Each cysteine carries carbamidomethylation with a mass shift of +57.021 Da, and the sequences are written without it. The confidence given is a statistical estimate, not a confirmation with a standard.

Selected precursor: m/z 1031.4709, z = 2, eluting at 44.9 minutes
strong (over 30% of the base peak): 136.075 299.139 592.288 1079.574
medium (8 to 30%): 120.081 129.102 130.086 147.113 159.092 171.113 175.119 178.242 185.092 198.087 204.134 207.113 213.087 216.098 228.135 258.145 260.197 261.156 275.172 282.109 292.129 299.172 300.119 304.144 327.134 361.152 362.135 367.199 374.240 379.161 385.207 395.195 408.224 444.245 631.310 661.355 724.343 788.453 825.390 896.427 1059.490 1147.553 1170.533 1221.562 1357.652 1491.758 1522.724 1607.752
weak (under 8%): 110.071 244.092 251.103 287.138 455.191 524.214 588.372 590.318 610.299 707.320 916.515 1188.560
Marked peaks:
* 147.113 = y1 +K
* 204.134 = y2 +G
* 261.156 = y3 +G
* 408.224 = y4 +F
* 610.299 = y5 +W[Oxidation]
* 724.343 = y6 +N
* 825.390 = y7 +T
* 896.427 = y8 +A
* 1059.490 = y9 +Y
* 1357.652 = y12 +GLQ
* 1607.752 = y14 +SY
* 327.134 = b2 +YY
* 455.191 = b3 +Q
* 129.102 = y1-H2O
* 130.086 = y1-NH3
* 707.320 = y6-NH3
* 1170.533 = y10-NH3
* 524.214 = b4-H2O
* 299.139 = a2
* 171.113 = internal-GL
* 198.087 = internal-QS-H2O
* 216.098 = internal-QS
* 251.103 = internal-SY
* 292.129 = internal-YQ
* 299.172 = internal-GLQ
* 361.152 = internal-YQS-H2O
* 379.161 = internal-YQS
* 120.081 = F immonium
* 136.075 = Y immonium
* 159.092 = W immonium
Likeliest peptide: YYQSYGLQYATNW[Oxidation]FGGK
Posterior probability: 90%
Lower-ranked matches: nothing close
Elemental formula: C98H128N22O28
Mass error: +0.2 ppm
Bond coverage: 12 of 16
Observed mass: 2060.927 Da

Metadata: The sample material stems from Prevotella intermedia ATCC 25611 = DSM 20706. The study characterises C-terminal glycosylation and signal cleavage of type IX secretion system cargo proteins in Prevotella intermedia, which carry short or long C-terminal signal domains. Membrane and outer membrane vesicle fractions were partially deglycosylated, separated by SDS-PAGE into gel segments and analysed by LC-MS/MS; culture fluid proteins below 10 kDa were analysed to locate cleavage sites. The sample: strain: ATCC 25611; medium: brain-heart infusion and tryptic soy broth with hemin, vitamin K and cysteine; time: 24 h growth. Protein digestion was performed with trypsin. MS/MS acquired on Orbitrap Fusion Lumos.